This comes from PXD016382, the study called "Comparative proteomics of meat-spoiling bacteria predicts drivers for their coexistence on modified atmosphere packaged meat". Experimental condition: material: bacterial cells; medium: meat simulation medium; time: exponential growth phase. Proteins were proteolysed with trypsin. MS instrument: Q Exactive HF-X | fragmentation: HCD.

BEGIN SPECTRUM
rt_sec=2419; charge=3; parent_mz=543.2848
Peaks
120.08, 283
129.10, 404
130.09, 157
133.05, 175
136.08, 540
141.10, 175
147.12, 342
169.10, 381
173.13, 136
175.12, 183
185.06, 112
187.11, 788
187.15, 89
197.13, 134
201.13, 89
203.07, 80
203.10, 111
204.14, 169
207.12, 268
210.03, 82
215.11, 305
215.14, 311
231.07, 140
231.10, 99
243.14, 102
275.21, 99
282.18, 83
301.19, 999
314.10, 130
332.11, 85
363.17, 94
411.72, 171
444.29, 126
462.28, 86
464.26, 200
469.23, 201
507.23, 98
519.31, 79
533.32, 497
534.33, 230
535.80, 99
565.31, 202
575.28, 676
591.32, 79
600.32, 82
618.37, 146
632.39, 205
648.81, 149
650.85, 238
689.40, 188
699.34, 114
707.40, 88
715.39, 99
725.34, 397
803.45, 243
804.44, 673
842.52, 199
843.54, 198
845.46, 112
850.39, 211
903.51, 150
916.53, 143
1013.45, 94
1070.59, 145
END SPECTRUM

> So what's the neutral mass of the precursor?
(m/z − 1.00728) × 3 = 1626.833 Da.

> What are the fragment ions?
y1 = 147.12, y2 = 204.14, y3 = 301.19, y4 = 464.26, y5 = 565.31, y6 = 725.34, y6^2+ = 363.17, b4 = 462.28, b5 = 533.32, b6 = 632.39, b7 = 689.40, b8 = 804.44, b9 = 903.51, y1-18 = 129.10, y1-17 = 130.09, y2-17 = 187.11, y11-17^2+ = 575.28, b2-17 = 169.10, b3-17 = 282.18, b3-18^2+ = 141.10, DV internal = 215.11, imm(C(cam)) = 133.05, imm(Y) = 136.08

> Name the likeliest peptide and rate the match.
#1 KGIYAVGDVC[+57.0215]TYPGK (confident, 99%)

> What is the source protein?
Ferredoxin--NADP reductase (CNY62_07460, A0A1D2KG41, Brochothrix thermosphacta), residues 286 to 300; number of other genes with the same peptide: 1.

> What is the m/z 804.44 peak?
m/z 804.44 is identified as b8, representing the first 8 residues (KGIYAVGD), charge 1+.

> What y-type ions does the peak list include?
y1, y2, y3, y4, y5 and y6.

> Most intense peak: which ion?
The annotation at m/z 301.19 is y3, which stands for the last 3 residues (PGK), charge 1+.